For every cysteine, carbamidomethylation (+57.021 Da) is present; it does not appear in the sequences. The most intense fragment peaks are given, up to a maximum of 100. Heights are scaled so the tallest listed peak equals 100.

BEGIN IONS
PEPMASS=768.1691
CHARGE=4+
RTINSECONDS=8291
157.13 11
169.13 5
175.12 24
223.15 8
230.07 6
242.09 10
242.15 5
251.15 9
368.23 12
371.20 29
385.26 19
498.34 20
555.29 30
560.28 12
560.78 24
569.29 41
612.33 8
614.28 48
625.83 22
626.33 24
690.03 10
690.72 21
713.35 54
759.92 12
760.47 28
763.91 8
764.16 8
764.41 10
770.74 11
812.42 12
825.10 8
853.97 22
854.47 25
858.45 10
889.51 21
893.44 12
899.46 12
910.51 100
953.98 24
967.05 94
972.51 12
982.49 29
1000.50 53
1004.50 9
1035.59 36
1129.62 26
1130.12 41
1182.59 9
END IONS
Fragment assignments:
175.12  y1
385.26  y3
498.34  y4
760.47  y6
889.51  y7
853.97  y14(2+)
910.51  y15(2+)
967.05  y16(2+)
1035.59  y17(2+)
690.72  y17(3+)
1129.62  y19(2+)
371.20  b3
614.28  b6
713.35  b7
812.42  b8
899.46  b9
1000.50  b10
569.29  b11(2+)
625.83  b12(2+)
690.03  b19(3+)
770.74  b21(3+)
825.10  b22(3+)
368.23  y3-17
982.49  b10-18
560.28  b11-18(2+)
560.78  b11-17(2+)
972.51  a10
763.91  precursor-17(4+)
223.15  int. HI-28
230.07  int. DGG
251.15  int. HI
626.33  b12(2+) isotope
764.16  precursor-17(4+) isotope
764.41  precursor-17(4+) 2nd isotope
854.47  y14(2+) isotope
1130.12  y19(2+) isotope
Likeliest peptide: RVDGGEVVSTHIIARPHENLEYVLPIR
Posterior probability: 99%
Calculated monoisotopic mass: 3068.6520 Da
Intensity explained: 87%
Cleavages seen: 16 of 26
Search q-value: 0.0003

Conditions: Hand-picked colonies rinsed in filtered seawater, collected on 0.2 µm filters and flash frozen; SDS protein extraction, tube-gel trypsin digestion; 4 h C18 nanoLC gradient on a Q Exactive HF, MS1 m/z 380-1280, data-dependent acquisition. Conditions of this sample: organism: Trichodesmium; material: colonies of mixed morphology; setting: open ocean surface, subtropical Atlantic; extract: SDS protein extract, tryptic digest. The enzyme used for digestion was trypsin. Mass spectrometer: Q Exactive HF.